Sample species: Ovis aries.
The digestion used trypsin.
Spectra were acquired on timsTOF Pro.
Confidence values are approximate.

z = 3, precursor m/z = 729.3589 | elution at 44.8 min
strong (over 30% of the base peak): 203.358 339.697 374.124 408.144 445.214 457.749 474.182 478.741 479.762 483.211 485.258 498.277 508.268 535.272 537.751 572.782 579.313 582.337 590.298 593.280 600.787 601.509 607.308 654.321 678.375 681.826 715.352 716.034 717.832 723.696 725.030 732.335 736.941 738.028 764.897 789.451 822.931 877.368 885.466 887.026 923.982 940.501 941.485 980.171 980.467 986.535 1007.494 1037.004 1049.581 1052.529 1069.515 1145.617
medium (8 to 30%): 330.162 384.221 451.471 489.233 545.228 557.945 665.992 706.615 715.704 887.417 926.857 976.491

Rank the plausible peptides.
ATDEQLKTVMEN[Deamidated]FVAFVDK (good)

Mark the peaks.
508.268 y4; 678.375 y6; 1069.515 y9; 600.787 y10^2; 885.466 y15^2; 1007.494 y17^2; 474.182 int. TDEQ; 579.313 y5; 339.697 y6^2; 535.272 y9^2; 723.696 precursor-NH3^3; 764.897 y13^2; 941.485 y16-NH3^2; 545.228 b5

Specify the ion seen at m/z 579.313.
The ion y5 accounts for m/z 579.313: the last 5 residues (AFVDK), charge 1+.